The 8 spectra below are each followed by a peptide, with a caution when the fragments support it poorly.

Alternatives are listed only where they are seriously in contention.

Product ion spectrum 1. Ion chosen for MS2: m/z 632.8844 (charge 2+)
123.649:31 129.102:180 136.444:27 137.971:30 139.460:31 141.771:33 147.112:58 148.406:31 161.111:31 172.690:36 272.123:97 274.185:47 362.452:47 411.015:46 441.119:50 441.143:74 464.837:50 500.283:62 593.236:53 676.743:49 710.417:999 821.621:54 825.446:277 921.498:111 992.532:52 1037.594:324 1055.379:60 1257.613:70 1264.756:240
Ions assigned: 274.185 is y2 | 500.283 is y4 | 710.417 is y6 | 825.446 is y7 | 1037.594 is y9 | 1264.756 is precursor
First choice: KVLVDPIPEVR
Confidence: near certain
PTMs: none | Monoisotopic mass: 1263.7551 Da | Intensity explained: 60%

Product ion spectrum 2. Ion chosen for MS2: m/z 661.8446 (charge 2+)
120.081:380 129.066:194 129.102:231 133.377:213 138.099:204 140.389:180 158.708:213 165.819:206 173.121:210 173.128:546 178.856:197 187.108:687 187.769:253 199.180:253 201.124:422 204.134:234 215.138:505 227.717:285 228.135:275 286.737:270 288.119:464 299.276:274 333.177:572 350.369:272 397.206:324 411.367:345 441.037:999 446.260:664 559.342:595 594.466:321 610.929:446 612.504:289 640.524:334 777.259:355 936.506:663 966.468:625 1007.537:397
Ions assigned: 204.134 is y2 | 333.177 is y3 | 446.260 is y4 | 559.342 is y5 | 936.506 is y8 | 1007.537 is y9 | 187.108 is b2 | 129.102 is y1-H2O | 288.119 is internal-SEA | 120.081 is Imm-F
First choice: VSEAFETIIEGK
Confidence: near certain
PTMs: none | Monoisotopic mass: 1321.6765 Da | Intensity explained: 35%

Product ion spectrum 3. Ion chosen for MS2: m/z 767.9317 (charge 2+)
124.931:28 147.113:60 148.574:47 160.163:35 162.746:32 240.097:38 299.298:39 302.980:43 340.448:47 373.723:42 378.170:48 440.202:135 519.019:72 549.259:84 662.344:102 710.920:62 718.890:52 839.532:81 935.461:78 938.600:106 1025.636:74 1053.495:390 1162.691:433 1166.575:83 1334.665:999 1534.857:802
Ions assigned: 147.113 is y1 | 839.532 is y8 | 938.600 is y9 | 1025.636 is y10 | 1162.691 is y11 | 935.461 is b10 | 1534.857 is precursor
First choice: DTGVHSVAPAVQLLK
Confidence: very likely
PTMs: none | Monoisotopic mass: 1533.8515 Da | Intensity explained: 41%

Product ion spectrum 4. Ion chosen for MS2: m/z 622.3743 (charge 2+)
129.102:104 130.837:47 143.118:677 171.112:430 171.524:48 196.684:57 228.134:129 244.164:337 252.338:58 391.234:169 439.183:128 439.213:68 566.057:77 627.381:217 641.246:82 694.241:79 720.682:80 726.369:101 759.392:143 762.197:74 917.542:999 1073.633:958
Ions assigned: 244.164 is y2 | 391.234 is y3 | 917.542 is y8 | 1073.633 is y10 | 171.112 is b2 | 228.134 is b3 | 129.102 is y1-H2O | 143.118 is a2
First choice: AVGVNSIVLFPK
Confidence: very likely
PTMs: none | Monoisotopic mass: 1242.7336 Da | Intensity explained: 75%

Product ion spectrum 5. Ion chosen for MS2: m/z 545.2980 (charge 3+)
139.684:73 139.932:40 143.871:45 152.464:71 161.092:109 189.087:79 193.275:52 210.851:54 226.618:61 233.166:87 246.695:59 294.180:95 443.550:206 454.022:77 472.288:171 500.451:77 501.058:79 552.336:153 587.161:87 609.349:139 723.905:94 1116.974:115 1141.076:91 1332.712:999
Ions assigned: 472.288 is y4 | 609.349 is y10^2+ | 1332.712 is y11 | 189.087 is b2 | 161.092 is a2
First choice: TSIDDFEIIKPISR
Confidence: very likely
PTMs: none | Monoisotopic mass: 1632.8723 Da | Intensity explained: 48%

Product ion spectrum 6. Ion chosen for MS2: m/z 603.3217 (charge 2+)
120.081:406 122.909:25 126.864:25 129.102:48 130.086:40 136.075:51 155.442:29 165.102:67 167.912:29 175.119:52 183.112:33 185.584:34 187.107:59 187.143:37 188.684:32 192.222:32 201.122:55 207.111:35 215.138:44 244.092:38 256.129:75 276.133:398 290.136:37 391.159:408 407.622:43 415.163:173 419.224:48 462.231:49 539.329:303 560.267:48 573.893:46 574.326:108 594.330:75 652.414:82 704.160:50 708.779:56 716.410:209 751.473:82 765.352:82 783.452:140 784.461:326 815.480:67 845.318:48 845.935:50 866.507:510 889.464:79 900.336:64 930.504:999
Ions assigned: 175.119 is y1 | 716.410 is y6 | 815.480 is y7 | 930.504 is y8 | 276.133 is b2 | 391.159 is b3 | 539.329 is y5-CH4SO | 652.414 is y6-CH4SO | 866.507 is y8-CH4SO | 244.092 is internal-QD | 120.081 is Imm-F
First choice: FQDVLPAM[+15.9949]IR
Confidence: very likely
PTMs: oxidation on M8 | Monoisotopic mass: 1204.6274 Da | Intensity explained: 60%

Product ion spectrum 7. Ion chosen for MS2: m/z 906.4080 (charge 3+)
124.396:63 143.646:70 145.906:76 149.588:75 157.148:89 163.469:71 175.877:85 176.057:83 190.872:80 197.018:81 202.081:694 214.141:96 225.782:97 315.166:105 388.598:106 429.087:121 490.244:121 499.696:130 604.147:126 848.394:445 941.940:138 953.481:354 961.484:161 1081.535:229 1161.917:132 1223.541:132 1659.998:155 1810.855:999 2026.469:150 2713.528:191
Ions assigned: 848.394 is y7 | 961.484 is y8 | 202.081 is b2 | 315.166 is b3
First choice: SNIFSNSNVTM[+15.9949]ADETEINLSEEEK
Confidence: toss-up

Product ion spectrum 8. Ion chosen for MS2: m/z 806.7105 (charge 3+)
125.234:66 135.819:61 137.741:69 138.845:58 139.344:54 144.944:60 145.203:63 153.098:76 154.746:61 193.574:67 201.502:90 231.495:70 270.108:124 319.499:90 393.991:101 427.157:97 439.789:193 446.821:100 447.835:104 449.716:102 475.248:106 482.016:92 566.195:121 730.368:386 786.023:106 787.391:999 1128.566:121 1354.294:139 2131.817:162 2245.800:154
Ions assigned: 475.248 is y5 | 730.368 is y8 | 787.391 is y9 | 449.716 is y10-NH3^2+ | 270.108 is b3-H2O
First choice: GTETEEDDLIGTELQGPSAADAAK
Confidence: toss-up

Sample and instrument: The biological material was derived from Arabidopsis thaliana. Digestion of the proteins employed trypsin. The peptides were measured on Q Exactive. Peaks come from MaxQuant's processed lists, in which most multiply charged fragments are given as 1+.